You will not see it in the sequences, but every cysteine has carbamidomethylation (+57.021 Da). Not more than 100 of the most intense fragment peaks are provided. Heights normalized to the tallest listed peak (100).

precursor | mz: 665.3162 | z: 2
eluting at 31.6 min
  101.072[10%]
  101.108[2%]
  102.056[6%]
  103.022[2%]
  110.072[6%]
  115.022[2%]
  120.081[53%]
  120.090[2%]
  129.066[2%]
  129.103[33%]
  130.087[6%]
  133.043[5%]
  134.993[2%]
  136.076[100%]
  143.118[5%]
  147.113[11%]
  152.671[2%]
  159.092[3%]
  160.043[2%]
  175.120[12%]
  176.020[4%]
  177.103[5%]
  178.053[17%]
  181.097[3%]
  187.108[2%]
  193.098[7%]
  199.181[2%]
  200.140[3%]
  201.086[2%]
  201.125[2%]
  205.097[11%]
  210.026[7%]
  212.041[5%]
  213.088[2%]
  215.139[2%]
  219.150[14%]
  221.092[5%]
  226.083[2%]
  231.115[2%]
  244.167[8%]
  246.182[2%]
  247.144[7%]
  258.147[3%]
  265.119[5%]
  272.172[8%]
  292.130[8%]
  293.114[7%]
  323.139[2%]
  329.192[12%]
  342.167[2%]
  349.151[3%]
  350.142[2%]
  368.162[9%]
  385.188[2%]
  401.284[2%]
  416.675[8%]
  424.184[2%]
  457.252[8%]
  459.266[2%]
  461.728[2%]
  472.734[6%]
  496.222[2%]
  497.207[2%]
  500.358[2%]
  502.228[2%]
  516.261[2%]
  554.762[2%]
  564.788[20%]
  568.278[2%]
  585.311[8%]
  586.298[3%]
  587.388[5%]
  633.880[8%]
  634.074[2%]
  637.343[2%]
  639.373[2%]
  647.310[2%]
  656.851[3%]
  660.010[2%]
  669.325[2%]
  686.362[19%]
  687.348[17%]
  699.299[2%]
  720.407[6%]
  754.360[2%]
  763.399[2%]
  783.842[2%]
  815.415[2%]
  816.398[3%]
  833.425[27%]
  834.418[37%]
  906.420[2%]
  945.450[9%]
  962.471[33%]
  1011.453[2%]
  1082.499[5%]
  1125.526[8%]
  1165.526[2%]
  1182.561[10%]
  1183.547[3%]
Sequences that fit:
1. FGYQ[Deamidated]FTQQGPR: 0.90
2. FGYQFTQ[Deamidated]QGPR: 0.05
Modified residues: deamidation on Q4; Theoretical neutral mass: 1328.6150 Da; Share of listed intensity explained: 52%; Bond coverage: 10 of 10; Protein's organism: Homo sapiens; Measured neutral mass: 1328.618 Da
Fragment annotation, assuming the first:
101.07 → imm(Q)
120.08 → imm(F)
136.08 → imm(Y)
175.12 → y1
177.10 → a2
193.10 → internal-GY-CO
205.10 → b2
221.09 → internal-GY
265.12 → internal-YQ[Deamidated]-CO
272.17 → y2
293.11 → internal-YQ[Deamidated]
329.19 → y3
368.16 → b3
457.25 → y4
472.73 → y8-H2O^2
497.21 → b4
554.76 → y9-NH3^2
568.28 → y5-NH3
585.31 → y5
669.33 → y6-NH3
686.36 → y6
815.42 → y7-H2O
816.40 → y7-NH3
833.43 → y7
945.45 → y8-NH3
962.47 → y8
1125.53 → y9
1165.53 → y10-NH3
1182.56 → y10

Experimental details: The sample was obtained from Homo sapiens. Recorded for this sample: strain: HUVEC; material: endothelial cell lysate immunoprecipitate; treatment: VEGF; time: 60 min; extract: control IP (mouse IgG); method: nanoLC-MS/MS Q Exactive, label-free DDA. Enzyme: trypsin. Tandem mass spectra were obtained by HCD.